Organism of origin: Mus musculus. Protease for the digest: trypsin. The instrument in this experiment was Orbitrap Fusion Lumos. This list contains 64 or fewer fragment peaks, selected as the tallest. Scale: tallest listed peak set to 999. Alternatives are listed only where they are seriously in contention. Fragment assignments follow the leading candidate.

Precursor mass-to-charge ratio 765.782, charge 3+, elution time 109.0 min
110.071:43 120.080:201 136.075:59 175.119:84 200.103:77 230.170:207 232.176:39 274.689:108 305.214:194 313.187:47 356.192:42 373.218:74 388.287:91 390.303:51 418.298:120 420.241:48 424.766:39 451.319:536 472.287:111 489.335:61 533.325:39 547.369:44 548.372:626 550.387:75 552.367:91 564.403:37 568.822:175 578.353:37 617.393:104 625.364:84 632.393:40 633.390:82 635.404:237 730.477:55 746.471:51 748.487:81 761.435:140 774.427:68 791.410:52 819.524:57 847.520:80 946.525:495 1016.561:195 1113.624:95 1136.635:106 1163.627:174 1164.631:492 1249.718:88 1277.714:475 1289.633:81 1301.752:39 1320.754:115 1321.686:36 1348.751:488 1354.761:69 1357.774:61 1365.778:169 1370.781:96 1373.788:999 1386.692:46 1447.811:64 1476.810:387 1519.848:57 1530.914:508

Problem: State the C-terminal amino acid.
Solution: Lysine, K.

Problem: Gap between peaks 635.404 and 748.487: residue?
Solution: The gap is 113.083, which matches leucine or isoleucine (L/I), residue mass 113.084.

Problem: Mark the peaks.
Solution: imm. F at 120.08 | AQ internal at 200.10 | y2 2+ at 274.69 | cleaved tag at 305.21 | LAQ internal at 313.19 | y1 at 451.32 | y2 at 548.37 | y3-H2O at 617.39 | y3 at 635.40 | y4-H2O at 730.48 | y4 at 748.49 | b11 2+ at 774.43 | y5 at 819.52 | b5 at 946.53 | a7 at 1136.64 | b7 at 1164.63 | a8 at 1249.72 | b8 at 1277.71 | a9 at 1320.75 | b9 at 1348.75 | y11-NH3 at 1447.81 | b10 at 1476.81

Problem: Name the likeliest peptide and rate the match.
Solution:
* (+304.21)-RQELDAFLAQALSPK(+304.21) - 0.99

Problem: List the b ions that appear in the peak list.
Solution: b5, b7, b8, b9, b10 and b11.

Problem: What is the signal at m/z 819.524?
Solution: For m/z 819.524, the assignment is y5: the last 5 residues (ALSPK), charge 1+.

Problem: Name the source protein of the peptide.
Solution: Constitutive coactivator of PPAR-gamma-like protein 1 (FAM120A, Q6A0A9), residues 731 to 745.

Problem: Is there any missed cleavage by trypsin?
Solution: 1; cleavage was missed after R1.